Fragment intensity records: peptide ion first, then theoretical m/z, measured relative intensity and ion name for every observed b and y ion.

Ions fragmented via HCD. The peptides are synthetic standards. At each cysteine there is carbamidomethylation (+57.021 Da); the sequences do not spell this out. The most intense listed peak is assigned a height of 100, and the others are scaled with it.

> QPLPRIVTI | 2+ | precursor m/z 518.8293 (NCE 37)
132.102 47.1 [y1+]
233.150 56.3 [y2+]
339.203 3.4 [b3+]
402.758 6.6 [b7++]
453.282 80.9 [b8++]
601.403 7.1 [y5+]
698.456 100.0 [y6+]
811.540 73.9 [y7+]
905.557 1.8 [b8+]
908.593 15.6 [y8+]

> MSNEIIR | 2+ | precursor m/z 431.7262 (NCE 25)
175.119 22.4 [y1+]
219.080 16.0 [b2+]
288.203 7.9 [y2+]
401.287 9.1 [y3+]
530.330 7.3 [y4+]
644.373 54.9 [y5+]
731.405 100.0 [y6+]

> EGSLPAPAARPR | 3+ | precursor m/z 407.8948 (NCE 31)
175.119 2.5 [y1+]
187.071 2.0 [b2+]
272.172 2.4 [y2+]
274.103 3.6 [b3+]
285.677 0.4 [y5++]
334.204 68.5 [y6++]
369.722 20.1 [y7++]
418.248 100.0 [y8++]
428.273 0.6 [y3+]
474.791 3.9 [y9++]
499.310 1.5 [y4+]
518.307 3.2 [y10++]
546.817 3.1 [y11++]
570.347 3.1 [y5+]
667.400 15.9 [y6+]
738.437 3.7 [y7+]
835.490 1.0 [y8+]

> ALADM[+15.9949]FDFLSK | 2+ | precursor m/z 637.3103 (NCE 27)
147.113 15.5 [y1+]
185.128 69.2 [b2+]
234.145 29.4 [y2+]
256.166 14.0 [b3+]
347.229 10.4 [y3+]
371.193 4.3 [b4+]
452.218 10.3 [y7++]
494.297 13.9 [y4+]
509.731 11.0 [y8++]
545.250 45.3 [y9++]
601.792 20.4 [y10++]
609.324 25.9 [y5+]
756.393 32.1 [y6+]
903.428 21.2 [y7+]
1018.455 50.2 [y8+]
1089.492 100.0 [y9+]

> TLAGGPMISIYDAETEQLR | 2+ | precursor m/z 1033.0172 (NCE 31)
175.119 8.9 [y1+]
215.139 13.5 [b2+]
288.203 3.6 [y2+]
400.219 3.2 [b5+]
416.262 7.6 [y3+]
545.304 4.1 [y4+]
628.312 6.0 [b7+]
646.352 13.0 [y5+]
741.396 3.5 [b8+]
775.394 5.2 [y6+]
833.411 2.8 [y14++]
846.432 29.3 [y7+]
961.458 19.4 [y8+]
1124.522 50.1 [y9+]
1237.606 20.9 [y10+]
1324.638 100.0 [y11+]
1437.722 23.7 [y12+]
1568.762 5.1 [y13+]
1665.815 12.2 [y14+]
1722.837 3.8 [y15+]
1779.858 4.7 [y16+]
1850.895 4.4 [y17+]

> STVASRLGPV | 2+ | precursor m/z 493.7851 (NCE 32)
118.086 2.2 [y1+]
189.087 18.3 [b2+]
215.139 11.0 [y2+]
272.160 3.5 [y3+]
288.155 3.5 [b3+]
350.211 0.7 [y7++]
359.193 1.4 [b4+]
399.745 1.9 [y8++]
541.346 4.6 [y5+]
602.326 3.2 [b6+]
628.378 37.9 [y6+]
699.415 100.0 [y7+]
715.410 1.6 [b7+]
772.431 7.6 [b8+]
798.483 50.9 [y8+]
899.531 0.8 [y9+]

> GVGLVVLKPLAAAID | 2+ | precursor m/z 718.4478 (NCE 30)
134.045 2.6 [y1+]
157.097 13.6 [b2+]
214.119 59.4 [b3+]
247.129 90.1 [y2+]
318.166 7.0 [y3+]
327.203 87.9 [b4+]
389.203 2.9 [y4+]
426.271 73.3 [b5+]
432.289 2.5 [b9++]
460.240 1.8 [y5+]
488.831 1.3 [b10++]
524.350 10.8 [b11++]
525.340 40.4 [b6+]
559.868 19.9 [b12++]
595.387 10.2 [b13++]
638.424 36.5 [b7+]
670.377 30.5 [y7+]
766.519 8.9 [b8+]
798.472 29.9 [y8+]
863.571 26.7 [b9+]
911.556 25.2 [y9+]
976.655 17.6 [b10+]
1010.624 44.2 [y10+]
1047.693 17.6 [b11+]
1109.693 31.8 [y11+]
1118.730 29.7 [b12+]
1189.767 100.0 [b13+]
1279.798 4.1 [y13+]

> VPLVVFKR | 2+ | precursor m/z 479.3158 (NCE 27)
175.119 2.9 [y1+]
197.128 8.3 [b2+]
275.179 0.4 [y4++]
303.214 0.8 [y2+]
310.213 8.1 [b3+]
324.713 1.2 [y5++]
381.255 3.4 [y6++]
409.281 4.4 [b4+]
429.782 100.0 [y7++]
450.282 5.2 [y3+]
508.349 1.2 [b5+]
549.351 14.9 [y4+]
648.419 17.0 [y5+]
655.418 0.4 [b6+]
761.503 17.8 [y6+]
783.513 0.5 [b7+]
858.556 6.6 [y7+]

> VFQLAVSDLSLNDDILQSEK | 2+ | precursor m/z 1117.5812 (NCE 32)
147.113 11.2 [y1+]
247.144 30.7 [b2+]
363.187 39.3 [y3+]
375.203 100.0 [b3+]
488.287 27.3 [b4+]
491.246 34.8 [y4+]
559.324 56.2 [b5+]
604.330 58.8 [y5+]
631.317 1.6 [y11++]
658.392 21.0 [b6+]
717.414 24.5 [y6+]
745.424 2.5 [b7+]
832.441 22.6 [y7+]
947.468 14.7 [y8+]
1060.567 1.4 [b10+]
1061.511 31.5 [y9+]
1174.595 25.6 [y10+]
1261.627 52.5 [y11+]
1374.711 22.4 [y12+]
1489.738 18.9 [y13+]
1576.770 64.8 [y14+]
1675.839 29.2 [y15+]
1746.876 17.7 [y16+]
1859.960 4.6 [y17+]

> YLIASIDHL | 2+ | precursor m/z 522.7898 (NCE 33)
132.102 7.6 [y1+]
269.161 51.7 [y2+]
277.155 77.1 [b2+]
384.188 36.3 [y3+]
390.239 5.0 [b3+]
497.272 10.9 [y4+]
584.304 42.7 [y5+]
655.341 87.1 [y6+]
768.425 100.0 [y7+]
881.509 12.5 [y8+]

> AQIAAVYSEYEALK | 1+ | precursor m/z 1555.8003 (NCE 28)
200.103 12.3 [b2+]
313.187 22.1 [b3+]
331.234 8.3 [y3+]
384.224 20.0 [b4+]
455.261 72.5 [b5+]
460.277 19.8 [y4+]
554.330 83.9 [b6+]
623.340 75.3 [y5+]
717.393 47.8 [b7+]
752.383 49.4 [y6+]
804.425 14.7 [b8+]
839.415 69.3 [y7+]
933.468 38.1 [b9+]
1002.478 100.0 [y8+]
1096.531 27.9 [b10+]
1101.546 43.2 [y9+]
1172.583 33.5 [y10+]
1225.573 40.6 [b11+]
1243.620 24.6 [y11+]
1296.611 32.7 [b12+]
1356.705 12.7 [y12+]
1409.695 16.7 [b13+]

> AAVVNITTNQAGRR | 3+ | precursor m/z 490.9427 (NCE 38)
143.081 26.7 [b2+]
175.119 23.7 [y1+]
242.150 26.3 [b3+]
294.172 0.8 [y5++]
341.218 0.7 [b4+]
351.194 3.1 [y6++]
388.242 1.4 [y3+]
401.718 9.9 [y7++]
452.241 36.2 [y8++]
459.279 4.1 [y4+]
508.783 32.7 [y9++]
565.805 100.0 [y10++]
587.337 2.6 [y5+]
615.339 95.7 [y11++]
664.873 34.9 [y12++]
700.392 8.3 [y13++]
701.380 5.4 [y6+]
802.428 5.6 [y7+]
903.476 9.1 [y8+]
1016.560 1.6 [y9+]
1130.603 2.0 [y10+]

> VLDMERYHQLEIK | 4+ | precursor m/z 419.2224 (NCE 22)
147.113 3.6 [y1+]
213.160 4.3 [b2+]
260.197 11.0 [y2+]
315.695 0.7 [y5++]
449.568 5.2 [y10+++]
459.227 0.9 [b4+]
472.231 0.6 [b11+++]
487.910 77.3 [y11+++]
502.324 1.0 [y4+]
525.605 100.0 [y12+++]
608.328 4.0 [y9++]
630.382 2.5 [y5+]
673.848 8.6 [y10++]
731.361 8.5 [y11++]

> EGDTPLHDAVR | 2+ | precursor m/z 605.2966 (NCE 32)
175.119 19.5 [y1+]
299.159 18.2 [y5++]
302.098 10.0 [b3+]
345.224 24.5 [y3+]
355.701 3.4 [y6++]
403.146 7.2 [b4+]
404.227 65.0 [y7++]
454.751 39.5 [y8++]
460.251 24.5 [y4+]
500.199 3.8 [b5+]
512.265 3.6 [y9++]
540.775 10.8 [y10++]
597.310 51.3 [y5+]
710.394 17.5 [y6+]
807.447 100.0 [y7+]
865.369 2.7 [b8+]
908.495 6.9 [y8+]
936.406 2.6 [b9+]
1023.522 5.3 [y9+]
1035.474 4.3 [b10+]